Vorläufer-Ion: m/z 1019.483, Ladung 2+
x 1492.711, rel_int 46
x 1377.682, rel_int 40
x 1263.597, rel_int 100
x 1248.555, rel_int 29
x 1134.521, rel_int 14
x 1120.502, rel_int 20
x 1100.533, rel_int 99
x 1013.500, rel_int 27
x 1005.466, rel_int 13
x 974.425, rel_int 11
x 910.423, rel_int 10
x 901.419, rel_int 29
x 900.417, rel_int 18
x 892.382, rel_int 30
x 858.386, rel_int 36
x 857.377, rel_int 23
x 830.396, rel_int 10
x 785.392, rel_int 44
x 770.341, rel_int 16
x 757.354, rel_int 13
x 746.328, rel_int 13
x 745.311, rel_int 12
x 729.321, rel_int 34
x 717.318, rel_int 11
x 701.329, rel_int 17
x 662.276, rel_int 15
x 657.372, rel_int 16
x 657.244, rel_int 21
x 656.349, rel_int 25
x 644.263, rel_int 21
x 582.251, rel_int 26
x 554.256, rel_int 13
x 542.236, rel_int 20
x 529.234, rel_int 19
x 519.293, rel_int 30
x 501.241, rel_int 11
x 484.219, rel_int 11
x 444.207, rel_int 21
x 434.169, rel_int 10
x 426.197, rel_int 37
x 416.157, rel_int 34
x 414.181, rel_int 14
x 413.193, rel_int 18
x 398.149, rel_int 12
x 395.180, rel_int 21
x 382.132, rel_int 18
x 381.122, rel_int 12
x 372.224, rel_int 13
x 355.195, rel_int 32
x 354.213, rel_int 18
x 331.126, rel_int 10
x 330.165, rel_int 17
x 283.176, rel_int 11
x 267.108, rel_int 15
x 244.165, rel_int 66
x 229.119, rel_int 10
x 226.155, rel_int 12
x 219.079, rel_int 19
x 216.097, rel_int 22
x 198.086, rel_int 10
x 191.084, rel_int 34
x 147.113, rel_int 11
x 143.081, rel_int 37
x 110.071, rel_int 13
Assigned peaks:
1263.597 y10
1100.533 y9
244.165 y2
785.392 y6
416.157 b5-H2O
191.084 a2
355.195 y3-NH3
519.293 y4
1013.500 y8
656.349 y5
216.097 GGT internal
644.263 b7-H2O
542.236 EHFQ internal
219.079 b2
413.193 HFQ internal
354.213 y3-H2O
900.417 y7
382.132 DEH internal
330.165 TLD internal
662.276 b7
267.108 EH internal
372.224 y3
757.354 b8-H2O
110.071 imm H
226.155 y2-H2O
147.113 y1
229.119 LD internal
198.086 GGT-H2O internal
434.169 b5
ID: SMGGTLDLYSIDEHFQPK
Estimated confidence: 0.99
Modified residues: none | Chemical formula: C90H136N22O30S | Share of listed intensity explained: 53% | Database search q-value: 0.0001 | Order taken from the database: S1-M2, G3-T5, L6-D7

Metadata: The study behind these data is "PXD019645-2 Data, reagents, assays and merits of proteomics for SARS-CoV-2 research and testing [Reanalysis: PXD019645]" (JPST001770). Protein cleavage by trypsin. Spectrometer: Orbitrap Fusion Lumos.